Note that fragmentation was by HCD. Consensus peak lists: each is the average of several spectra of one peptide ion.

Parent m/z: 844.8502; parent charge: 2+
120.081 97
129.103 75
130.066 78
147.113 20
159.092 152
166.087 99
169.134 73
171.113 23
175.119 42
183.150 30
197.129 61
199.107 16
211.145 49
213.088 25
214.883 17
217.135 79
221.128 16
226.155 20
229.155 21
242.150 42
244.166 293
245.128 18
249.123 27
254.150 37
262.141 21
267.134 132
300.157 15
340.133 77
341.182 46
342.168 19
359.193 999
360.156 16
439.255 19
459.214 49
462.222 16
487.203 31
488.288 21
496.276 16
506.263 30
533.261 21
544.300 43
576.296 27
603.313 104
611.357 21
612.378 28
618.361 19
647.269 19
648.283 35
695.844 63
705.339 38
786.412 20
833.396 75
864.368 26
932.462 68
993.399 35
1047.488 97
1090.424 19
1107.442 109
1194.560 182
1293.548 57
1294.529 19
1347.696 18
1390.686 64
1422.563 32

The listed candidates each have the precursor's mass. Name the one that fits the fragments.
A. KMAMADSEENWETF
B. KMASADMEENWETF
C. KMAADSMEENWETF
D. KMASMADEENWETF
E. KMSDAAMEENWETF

(A)
How many b and y ions match? 11 for A, 8 for B, 8 for C, 8 for D and 8 for E.

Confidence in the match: 0.99
Labelled peaks:
  159.09 immonium W
  267.13 y2
  1107.44 b10
  166.09 y1
  120.08 immonium F
  1293.55 b11
  648.28 b6
  993.40 b9
  1422.56 b12
  249.12 y2-H2O
  864.37 b8
  533.26 b5
  1090.42 b10-NH3
  647.27 b11^2
  462.22 b4